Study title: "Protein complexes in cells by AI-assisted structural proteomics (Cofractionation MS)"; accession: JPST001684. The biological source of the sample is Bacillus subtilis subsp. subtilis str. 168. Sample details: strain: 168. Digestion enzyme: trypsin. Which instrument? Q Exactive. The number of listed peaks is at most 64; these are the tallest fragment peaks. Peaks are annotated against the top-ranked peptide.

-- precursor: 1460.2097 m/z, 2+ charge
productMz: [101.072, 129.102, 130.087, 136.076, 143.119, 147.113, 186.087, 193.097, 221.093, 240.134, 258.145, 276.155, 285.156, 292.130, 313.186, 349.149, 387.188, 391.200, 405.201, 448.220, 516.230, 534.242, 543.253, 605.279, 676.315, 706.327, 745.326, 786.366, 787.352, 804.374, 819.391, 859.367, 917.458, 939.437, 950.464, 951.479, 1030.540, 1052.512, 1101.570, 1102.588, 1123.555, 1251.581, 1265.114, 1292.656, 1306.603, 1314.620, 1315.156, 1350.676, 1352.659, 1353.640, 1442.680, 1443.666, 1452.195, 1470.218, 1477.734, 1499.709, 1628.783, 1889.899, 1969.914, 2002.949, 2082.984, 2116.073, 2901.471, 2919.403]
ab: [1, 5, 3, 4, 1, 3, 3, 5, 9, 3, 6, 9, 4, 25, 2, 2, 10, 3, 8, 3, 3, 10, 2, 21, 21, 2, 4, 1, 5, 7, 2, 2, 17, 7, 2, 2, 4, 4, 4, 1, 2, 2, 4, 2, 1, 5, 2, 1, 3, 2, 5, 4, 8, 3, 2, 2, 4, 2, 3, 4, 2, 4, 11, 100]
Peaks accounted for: 147.11 (y1+ +K); 276.16 (y2+ +E); 405.20 (y3+ +E); 534.24 (y4+ +E); 605.28 (y5+ +A); 676.32 (y6+ +A); 804.37 (y7+ +Q); 917.46 (y8+ +L); 1030.54 (y9+ +I); 1101.57 (y10+ +A); 1477.73 (y13+ +FTQ); 1628.78 (y14+ +E[Cation:Na]); 1969.91 (y17+ +NNL); 1265.11 (y22++); 221.09 (b2+ +GY); 292.13 (b3+ +A); 391.20 (b4+ +V); 448.22 (b5+ +G); 950.46 (b9+); 1442.68 (b13+); 1889.90 (b17+); 2002.95 (b18+ +I); 2116.07 (b19+ +L); 129.10 (y1-H2O+); 130.09 (y1-NH3+); 258.15 (y2-H2O+); 387.19 (y3-H2O+); 516.23 (y4-H2O+); 786.37 (y7-H2O+); 787.35 (y7-NH3+); 706.33 (b7-NH3+); 819.39 (b8-H2O+); 193.10 (a2+); 2919.40 (p+); 186.09 (internal-GQ); 285.16 (internal-VGQ); 313.19 (internal-QAI); 101.07 (immonium Q); 136.08 (immonium Y)
Shortlist: {"GYAVGQFNLNNLEFTQAILQAAEEEK with a sodium ion in place of a proton (+21.982 Da); the site is not settled": 0.90}
Taxon: Bacillus subtilis
Neutral mass: 2918.405 Da